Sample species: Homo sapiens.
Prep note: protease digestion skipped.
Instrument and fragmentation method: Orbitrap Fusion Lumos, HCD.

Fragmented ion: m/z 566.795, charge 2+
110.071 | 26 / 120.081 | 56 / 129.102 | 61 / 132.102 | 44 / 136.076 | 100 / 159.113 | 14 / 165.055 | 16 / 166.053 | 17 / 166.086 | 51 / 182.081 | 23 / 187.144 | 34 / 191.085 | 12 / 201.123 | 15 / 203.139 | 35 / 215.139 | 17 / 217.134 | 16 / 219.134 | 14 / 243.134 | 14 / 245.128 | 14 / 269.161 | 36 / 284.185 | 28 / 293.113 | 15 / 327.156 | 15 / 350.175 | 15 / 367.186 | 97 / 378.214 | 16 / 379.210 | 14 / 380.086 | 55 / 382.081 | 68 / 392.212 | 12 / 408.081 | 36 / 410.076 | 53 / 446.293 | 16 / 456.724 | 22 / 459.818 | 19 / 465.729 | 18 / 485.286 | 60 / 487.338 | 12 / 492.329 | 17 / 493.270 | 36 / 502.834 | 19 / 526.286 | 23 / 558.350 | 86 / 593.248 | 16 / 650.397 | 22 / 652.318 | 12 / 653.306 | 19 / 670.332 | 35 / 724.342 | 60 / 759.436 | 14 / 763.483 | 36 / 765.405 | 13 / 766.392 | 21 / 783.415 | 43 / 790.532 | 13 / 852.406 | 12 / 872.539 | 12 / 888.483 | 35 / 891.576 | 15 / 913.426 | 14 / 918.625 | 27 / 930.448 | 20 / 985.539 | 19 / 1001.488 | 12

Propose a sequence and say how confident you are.
QIHQYIM[Oxidation]AL
Certainty: confident

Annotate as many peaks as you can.
  136.076 imm. Y
  132.102 y1
  783.415 b6
  670.332 b5
  203.139 y2
  110.071 imm. H
  456.724 b7-H2O++
  766.392 b6-NH3
  930.448 b7
  653.306 b5-NH3
  465.729 b7++
  350.175 y3
  327.156 b5-NH3++
  913.426 b7-NH3
  379.210 b3
  765.405 b6-H2O
  1001.488 b8
  392.212 b6++
  652.318 b5-H2O

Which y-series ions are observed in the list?
y1, y2 and y3.

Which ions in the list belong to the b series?
b3, b5, b6, b7 and b8.

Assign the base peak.
The ion at m/z 136.076 is imm. Y, corresponding to the immonium ion of tyrosine.

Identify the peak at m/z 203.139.
The identity of the m/z 203.139 peak is y2: the last 2 residues (AL), charge 1+.